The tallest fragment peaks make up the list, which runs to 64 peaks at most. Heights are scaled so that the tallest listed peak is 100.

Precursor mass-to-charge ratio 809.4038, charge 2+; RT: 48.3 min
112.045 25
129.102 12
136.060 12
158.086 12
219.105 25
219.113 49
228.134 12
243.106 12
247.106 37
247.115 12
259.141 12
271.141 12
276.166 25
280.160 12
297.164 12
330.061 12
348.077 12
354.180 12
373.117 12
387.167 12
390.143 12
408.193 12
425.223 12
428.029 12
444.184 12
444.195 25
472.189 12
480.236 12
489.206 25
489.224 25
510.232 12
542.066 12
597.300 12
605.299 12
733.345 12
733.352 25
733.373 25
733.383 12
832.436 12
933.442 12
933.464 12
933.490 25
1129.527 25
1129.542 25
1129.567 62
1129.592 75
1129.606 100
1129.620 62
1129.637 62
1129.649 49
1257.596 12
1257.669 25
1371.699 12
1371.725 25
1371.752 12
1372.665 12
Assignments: {"y2 +TR": 276.166, "y5 +AEE": 605.299, "y6 +Q": 733.345, "y8 +TV": 933.464, "y10 +PV": 1129.592, "y13 +NGA": 1371.699, "b2 +M(ox)V": 247.115, "b5 +NGA": 489.206, "y2-NH3": 259.141, "y7-NH3++": 408.193, "b4-CH4SO": 354.180, "b5-NH3": 472.189, "a2": 219.113, "internal VNG": 271.141}
Proposed peptide: M(ox)VNGAPVTVQAEETR, 90%
Modified residues: oxidation on M1; Formula: C66H112N20O25S; Mass error: +6.3 ppm; Matched intensity: 24%; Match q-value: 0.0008; From protein: Calcium/calmodulin-dependent protein kinase II association-domain domain-containing protein (CHLRE_07g327350v5, A0A2K3DJN8); Residues: 144-158; Stretches of unproven order: M1-V2, N3-A5, P6-V7, T8-V9, A11-E13, T14-R15

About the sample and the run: Taxonomy: Chlamydomonas reinhardtii. Digestion was done with trypsin. Spectra were acquired on TripleTOF 5600.